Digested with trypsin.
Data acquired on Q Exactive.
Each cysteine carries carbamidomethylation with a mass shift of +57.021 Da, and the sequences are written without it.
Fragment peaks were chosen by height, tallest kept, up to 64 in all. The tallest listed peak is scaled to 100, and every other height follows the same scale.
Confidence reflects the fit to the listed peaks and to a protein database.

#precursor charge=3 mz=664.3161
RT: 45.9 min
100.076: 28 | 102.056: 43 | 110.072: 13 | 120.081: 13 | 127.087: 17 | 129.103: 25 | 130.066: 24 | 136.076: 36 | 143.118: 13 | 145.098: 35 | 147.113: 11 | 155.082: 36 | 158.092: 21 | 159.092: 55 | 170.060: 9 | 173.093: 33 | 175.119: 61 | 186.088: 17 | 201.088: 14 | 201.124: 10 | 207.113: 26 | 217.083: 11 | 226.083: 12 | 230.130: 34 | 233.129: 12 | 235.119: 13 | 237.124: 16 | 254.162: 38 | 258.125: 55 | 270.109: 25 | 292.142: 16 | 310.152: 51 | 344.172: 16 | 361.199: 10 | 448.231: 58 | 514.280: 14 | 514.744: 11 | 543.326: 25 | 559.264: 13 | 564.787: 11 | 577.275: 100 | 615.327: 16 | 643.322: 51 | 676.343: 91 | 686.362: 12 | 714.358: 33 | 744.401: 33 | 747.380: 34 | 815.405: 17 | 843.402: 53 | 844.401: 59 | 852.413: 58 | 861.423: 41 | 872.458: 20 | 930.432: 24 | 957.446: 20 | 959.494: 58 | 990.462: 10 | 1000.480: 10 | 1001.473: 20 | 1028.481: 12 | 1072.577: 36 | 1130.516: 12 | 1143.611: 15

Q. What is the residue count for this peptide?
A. It has 17 residues.

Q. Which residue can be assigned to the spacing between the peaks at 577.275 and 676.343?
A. The gap comes to 99.068. The residue that fits is valine (V), residue mass 99.068.

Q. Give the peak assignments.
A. imm E (102.056), imm Y (136.076), a2 (145.098), b2-H2O (155.082), y1-NH3 (158.092), imm W (159.092), b2 (173.093), y1 (175.119), int. NA (186.088), int. EA (201.088), int. TD (217.083), int. PR (254.162), b3-H2O (270.109), y2-NH3 (344.172), y2 (361.199), y3 (448.231), int. PRPY (514.280), y4-H2O (559.264), y4 (577.275), int. PRPYE (643.322), y5 (676.343), int. PRPYEA (714.358), y6 (747.380), y7-NH3 (844.401), y14++ (852.413), y7 (861.423), b8 (930.432), y8 (990.462), b9 (1001.473), b10 (1130.516)

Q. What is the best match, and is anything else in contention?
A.
#1 ATDPRPYEAENAVESWR	99%

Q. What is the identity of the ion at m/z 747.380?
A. m/z 747.380 is assigned as y6, that is, the last 6 residues (AVESWR), charge 1+.

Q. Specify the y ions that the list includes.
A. y1, y2, y3, y4, y5, y6, y7, y8 and y14.

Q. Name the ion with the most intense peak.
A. The ion observed at m/z 577.275 is y4. It represents the last 4 residues (ESWR), charge 1+.